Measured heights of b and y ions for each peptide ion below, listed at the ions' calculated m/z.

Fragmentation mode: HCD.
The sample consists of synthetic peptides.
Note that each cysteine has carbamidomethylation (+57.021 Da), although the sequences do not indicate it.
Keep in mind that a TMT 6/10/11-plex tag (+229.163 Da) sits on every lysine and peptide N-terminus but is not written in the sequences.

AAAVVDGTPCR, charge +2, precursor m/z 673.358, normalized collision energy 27
175.119; 8 y1
301.207; 14 b1
372.244; 12 b2
432.202; 4 y3
443.282; 11 b3
542.350; 14 b4
590.271; 100 y5
641.418; 5 b5
705.298; 5 y6
756.445; 82 b6
804.367; 10 y7
813.467; 3 b7
903.435; 4 y8
914.514; 17 b8
974.472; 5 y9
1045.510; 10 y10

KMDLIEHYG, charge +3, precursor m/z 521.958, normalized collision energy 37
239.103; 16 y2
294.218; 2 b1^2
359.738; 1 b2^2
376.162; 6 y3
417.251; 91 b3^2
473.793; 58 b4^2
530.335; 54 b5^2
587.428; 2 b1
594.857; 100 b6^2
663.386; 5 b7^2
833.496; 5 b3
946.580; 4 b4
1059.664; 3 b5
1188.706; 6 b6

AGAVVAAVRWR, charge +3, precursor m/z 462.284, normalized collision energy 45
175.119; 26 y1
301.207; 5 b1
308.688; 1 y4^2
344.206; 2 y5^2
358.229; 27 b2
361.198; 13 y2
379.725; 3 y6^2
429.266; 100 b3
478.793; 2 y8^2
512.827; 1 b9^2
528.334; 50 b4
542.822; 3 y10^2
616.368; 2 y4
627.403; 15 b5
687.405; 3 y5
758.442; 7 y6
769.477; 2 b7
857.510; 3 y7
956.579; 1 y8
1084.637; 1 y10

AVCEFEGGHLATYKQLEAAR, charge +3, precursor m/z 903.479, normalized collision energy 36
175.119; 69 y1
246.156; 9 y2
301.207; 86 b1
317.193; 50 y3
400.276; 47 b2
446.236; 15 y4
559.320; 23 y5
560.306; 22 b3
604.353; 13 y8^2
608.785; 80 b9^2
654.877; 7 y9^2
665.327; 21 b10^2
687.378; 20 y6
689.349; 57 b4
690.396; 23 y10^2
700.845; 19 b11^2
746.938; 24 y11^2
815.467; 24 y12^2
836.417; 28 b5
843.978; 16 y13^2
872.489; 64 y14^2
937.010; 12 y15^2
965.460; 50 b6
1010.544; 29 y16^2
1011.530; 14 b14^2
1022.481; 30 b7
1044.636; 22 y7
1075.066; 11 y17^2
1075.559; 29 b15^2
1079.503; 100 b8
1132.101; 6 b16^2
1155.081; 35 y18^2
1196.622; 29 b17^2
1204.615; 28 y19^2
1207.700; 27 y8
1216.562; 21 b9
1232.141; 13 b18^2
1267.659; 34 b19^2
1308.747; 41 y9
1329.646; 10 b10
1379.784; 63 y10
1400.683; 7 b11
1492.869; 24 y11

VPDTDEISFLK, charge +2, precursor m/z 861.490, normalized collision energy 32
329.239; 100 b1
376.276; 24 y1
426.291; 1 b2
489.360; 14 y2
541.318; 25 b3
636.428; 11 y3
642.366; 2 b4
697.374; 8 y10^2
723.460; 24 y4
757.393; 13 b5
836.544; 10 y5
886.436; 8 b6
965.587; 15 y6
999.520; 5 b7
1080.614; 4 y7
1086.552; 3 b8
1181.661; 19 y8
1233.620; 4 b9
1296.688; 3 y9
1346.704; 5 b10
1393.741; 76 y10

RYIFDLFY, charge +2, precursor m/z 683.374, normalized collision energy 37
182.081; 6 y1
329.150; 5 y2
386.271; 2 b1
405.247; 2 b4^2
462.761; 100 b5^2
519.303; 10 b6^2
549.335; 1 b2
592.837; 4 b7^2
662.419; 1 b3
809.487; 2 b4
924.514; 26 b5
1037.598; 5 b6

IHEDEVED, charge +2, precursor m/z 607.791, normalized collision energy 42
134.045; 8 y1
263.087; 1 y2
343.254; 22 b1
362.695; 100 b4^2
427.216; 23 b5^2
476.750; 1 b6^2
480.313; 26 b2
609.356; 6 b3
724.383; 23 b4
853.425; 12 b5